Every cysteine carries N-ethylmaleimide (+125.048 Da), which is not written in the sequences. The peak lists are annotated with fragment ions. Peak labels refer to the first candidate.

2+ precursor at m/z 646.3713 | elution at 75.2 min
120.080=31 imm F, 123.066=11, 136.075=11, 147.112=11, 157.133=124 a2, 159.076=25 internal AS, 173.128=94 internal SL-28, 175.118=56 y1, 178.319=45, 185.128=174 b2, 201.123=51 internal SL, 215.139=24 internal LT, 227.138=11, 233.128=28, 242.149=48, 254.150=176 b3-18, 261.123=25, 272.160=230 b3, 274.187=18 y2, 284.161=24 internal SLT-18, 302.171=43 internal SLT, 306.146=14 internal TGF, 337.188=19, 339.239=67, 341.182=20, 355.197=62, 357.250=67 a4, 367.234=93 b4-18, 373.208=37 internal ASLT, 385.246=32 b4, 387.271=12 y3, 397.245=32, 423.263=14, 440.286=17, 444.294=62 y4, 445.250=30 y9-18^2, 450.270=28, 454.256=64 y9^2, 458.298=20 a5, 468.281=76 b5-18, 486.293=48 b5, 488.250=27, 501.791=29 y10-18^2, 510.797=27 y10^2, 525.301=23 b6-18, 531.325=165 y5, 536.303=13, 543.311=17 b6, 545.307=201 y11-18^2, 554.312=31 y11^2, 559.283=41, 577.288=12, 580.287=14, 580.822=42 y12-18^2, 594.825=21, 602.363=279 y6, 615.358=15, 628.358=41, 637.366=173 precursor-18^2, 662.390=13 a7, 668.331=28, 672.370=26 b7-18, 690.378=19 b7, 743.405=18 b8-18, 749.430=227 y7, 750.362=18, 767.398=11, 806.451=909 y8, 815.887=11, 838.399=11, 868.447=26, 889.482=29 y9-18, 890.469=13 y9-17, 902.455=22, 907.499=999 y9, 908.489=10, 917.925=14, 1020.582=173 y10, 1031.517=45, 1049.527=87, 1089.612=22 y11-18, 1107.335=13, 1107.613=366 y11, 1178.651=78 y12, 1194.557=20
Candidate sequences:
1. LASLTGFASGLVR | 0.99
PTMs: none; Calculated mass: 1290.7296 Da; Explained intensity: 85%; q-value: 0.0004

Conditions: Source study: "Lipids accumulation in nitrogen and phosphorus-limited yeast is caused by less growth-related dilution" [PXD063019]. Species listed for the study: Yarrowia lipolytica and Rhodotorula toruloides. Experimental condition: strain: IFO0880; material: cells; method: label-free data-dependent acquisition, Orbitrap Fusion Lumos. Digestion: trypsin. Which fragmentation method? HCD.